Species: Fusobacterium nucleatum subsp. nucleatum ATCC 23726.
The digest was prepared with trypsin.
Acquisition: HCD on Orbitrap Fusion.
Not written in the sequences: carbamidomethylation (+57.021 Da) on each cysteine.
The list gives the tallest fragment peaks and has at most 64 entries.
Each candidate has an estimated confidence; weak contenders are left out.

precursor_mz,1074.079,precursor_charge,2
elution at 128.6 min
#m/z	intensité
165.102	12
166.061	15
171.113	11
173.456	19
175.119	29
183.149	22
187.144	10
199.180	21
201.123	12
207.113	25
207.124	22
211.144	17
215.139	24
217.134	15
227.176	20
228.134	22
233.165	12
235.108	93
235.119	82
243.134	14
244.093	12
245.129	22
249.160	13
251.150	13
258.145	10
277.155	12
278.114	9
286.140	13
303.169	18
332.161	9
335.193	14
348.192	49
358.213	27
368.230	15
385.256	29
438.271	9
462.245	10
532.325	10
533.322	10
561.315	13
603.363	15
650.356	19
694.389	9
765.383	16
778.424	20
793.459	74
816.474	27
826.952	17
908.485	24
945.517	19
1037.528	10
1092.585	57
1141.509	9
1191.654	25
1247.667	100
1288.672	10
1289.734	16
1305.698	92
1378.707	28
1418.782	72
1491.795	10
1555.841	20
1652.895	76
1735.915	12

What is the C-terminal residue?
The residue is arginine (R).

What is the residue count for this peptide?
It contains 18 residues.

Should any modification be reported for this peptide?
No modifications to list.

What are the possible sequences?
{"YALFPHLNVFENVAFPLR": "high"}

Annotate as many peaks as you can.
175.119 [y(1)], 385.256 [y(3)], 532.325 [y(4)], 603.363 [y(5)], 816.474 [y(7)], 945.517 [y(8)], 1092.585 [y(9)], 1191.654 [y(10)], 1305.698 [y(11)], 1418.782 [y(12)], 1555.841 [y(13)], 778.424 [y(13)++], 1652.895 [y(14)], 826.952 [y(14)++], 235.108 [b(2)], 348.192 [b(3)], 368.230 [y(3)-NH3], 1288.672 [y(11)-NH3], 207.113 [a(2)], 183.149 [internal PL-CO], 207.124 [internal PH-CO], 211.144 [internal PL], 217.134 [internal FP-CO], 228.134 [internal LN], 235.119 [internal PH], 244.093 [internal EN], 245.129 [internal FP], 251.150 [internal HL], 358.213 [internal LFP], 462.245 [internal PHLN], 561.315 [internal PHLNV]
Probable co-eluting peptide: AVDQPFLMPIEDVFTITGR, charge 2, m/z 1075.06; its peaks: 171.113 [b(2)], 286.140 [b(3)], 694.389 [y(6)], 793.459 [y(7)], 908.485 [y(8)], 1037.528 [y(9)], 1247.667 [y(11)], 1378.707 [y(12)], 1491.795 [y(13)], 1735.915 [y(15)]